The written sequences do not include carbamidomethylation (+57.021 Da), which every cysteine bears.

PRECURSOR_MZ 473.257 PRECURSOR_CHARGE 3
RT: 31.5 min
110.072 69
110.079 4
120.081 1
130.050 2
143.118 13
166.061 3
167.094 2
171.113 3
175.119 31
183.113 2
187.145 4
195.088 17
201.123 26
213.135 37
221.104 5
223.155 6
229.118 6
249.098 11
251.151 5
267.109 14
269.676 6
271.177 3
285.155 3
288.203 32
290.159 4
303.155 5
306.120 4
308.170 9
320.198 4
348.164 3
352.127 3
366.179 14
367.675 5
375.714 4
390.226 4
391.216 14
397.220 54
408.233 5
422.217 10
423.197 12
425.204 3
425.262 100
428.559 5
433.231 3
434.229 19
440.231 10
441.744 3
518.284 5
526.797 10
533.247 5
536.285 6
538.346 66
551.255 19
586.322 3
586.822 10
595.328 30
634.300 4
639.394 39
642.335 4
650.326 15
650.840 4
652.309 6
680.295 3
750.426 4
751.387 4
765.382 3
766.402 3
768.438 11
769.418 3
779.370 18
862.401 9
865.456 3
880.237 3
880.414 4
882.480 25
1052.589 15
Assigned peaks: {"y1 +R": 175.119, "y2 +I": 288.203, "y3 +H": 425.262, "y3^2": 213.135, "y4 +I": 538.346, "y4^2": 269.676, "y5 +T": 639.394, "y5^2": 320.198, "y6 +E": 768.438, "y7 +N": 882.480, "y7^2": 441.744, "y9 +GL": 1052.589, "y9^2": 526.797, "y10^2 +H": 595.328, "y10^3": 397.220, "y11^3 +E": 440.231, "b2 +VE": 229.118, "b3 +H": 366.179, "b4 +G": 423.197, "b5 +L": 536.285, "b6 +N": 650.326, "b7 +E": 779.370, "b8 +T": 880.414, "y2-NH3": 271.177, "y3-NH3": 408.233, "y6-H2O": 750.426, "y6-H2O^2": 375.714, "y7-NH3": 865.456, "y7-NH3^2": 433.231, "y9-NH3^2": 518.284, "y10-H2O^2": 586.322, "y11-H2O^2": 650.840, "b3-H2O": 348.164, "b8-H2O": 862.401, "a2": 201.123, "GL-CO internal": 143.118, "HG-CO internal": 167.094, "GL internal": 171.113, "HG internal": 195.088, "IH-CO internal": 223.155, "EH-H2O internal": 249.098, "IH internal": 251.151, "EH internal": 267.109, "GLN internal": 285.155, "HGL internal": 308.170, "HGLN internal": 422.217, "imm H": 110.072}
Proposed sequence: VEHGLNETIHIR 99%
Modifications: none
Chemical formula: C61H100N20O19
Calculated mass: 1416.7474 Da
Cleavages seen: 11 of 11
Protein: Nucleoporin p54 (NUP54, Q7Z3B4)
Protein positions: 491-502
Species: Homo sapiens

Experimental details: The sample was prepared from Homo sapiens. Tandem mass spectra were obtained by HCD.